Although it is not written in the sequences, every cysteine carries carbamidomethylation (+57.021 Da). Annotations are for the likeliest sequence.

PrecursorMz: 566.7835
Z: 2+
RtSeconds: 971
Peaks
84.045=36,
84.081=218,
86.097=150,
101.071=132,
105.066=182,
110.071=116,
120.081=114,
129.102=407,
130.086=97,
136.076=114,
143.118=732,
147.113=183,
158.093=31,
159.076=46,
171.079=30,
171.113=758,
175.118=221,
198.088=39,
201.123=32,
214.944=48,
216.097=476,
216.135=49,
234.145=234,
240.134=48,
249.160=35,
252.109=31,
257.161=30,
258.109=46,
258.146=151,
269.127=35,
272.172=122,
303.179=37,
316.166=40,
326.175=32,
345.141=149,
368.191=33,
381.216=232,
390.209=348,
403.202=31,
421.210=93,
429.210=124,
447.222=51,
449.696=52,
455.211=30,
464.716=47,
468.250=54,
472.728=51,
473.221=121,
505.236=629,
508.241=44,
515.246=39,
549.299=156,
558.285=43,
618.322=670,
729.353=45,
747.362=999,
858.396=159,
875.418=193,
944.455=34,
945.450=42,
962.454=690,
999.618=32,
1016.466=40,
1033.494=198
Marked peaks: y1 +R 175.118, y2 +Q 303.179, y3 +S 390.209, y4 +D 505.236, y5 +I 618.322, y6 +E 747.362, y7 +Q 875.418, y8 +S 962.454, y9 +A 1033.494, b2 +VA 171.113, b3 +S 258.146, b5 +QE 515.246, y1-NH3 158.093, y6-H2O 729.353, y7-NH3 858.396, y7-H2O 2+ 429.210, y8-H2O 944.455, y8-H2O 2+ 472.728, y8-NH3 2+ 473.221, y9-NH3 1016.466, y9-H2O 2+ 508.241, b3-H2O 240.134, b4-H2O 368.191, a2 143.118, internal-AS 159.076, internal-SQ-H2O 198.088, internal-SQ 216.097, internal-QE 258.109, internal-SQE 345.141, immonium E-H2O 84.045, immonium L/I 86.097, immonium Q 101.071
Rank 1: VASQEIDSQR (confidence 0.99)
PTMs: none; Precursor mass error: +0.4 ppm; Share of listed intensity explained: 71%; Bond coverage: 9 of 9; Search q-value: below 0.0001; From protein: DNA replication licensing factor MCM3 (100115910, A0A7M7G1V1); Position in protein: 742-751; Protein's organism: Nasonia vitripennis; Neutral mass: 1131.552 Da

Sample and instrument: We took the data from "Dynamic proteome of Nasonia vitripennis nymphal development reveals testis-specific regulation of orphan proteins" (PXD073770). The origin of the sample is Nasonia vitripennis. Proteins were subjected to digestion with trypsin. Instrument of acquisition: Q Exactive HF.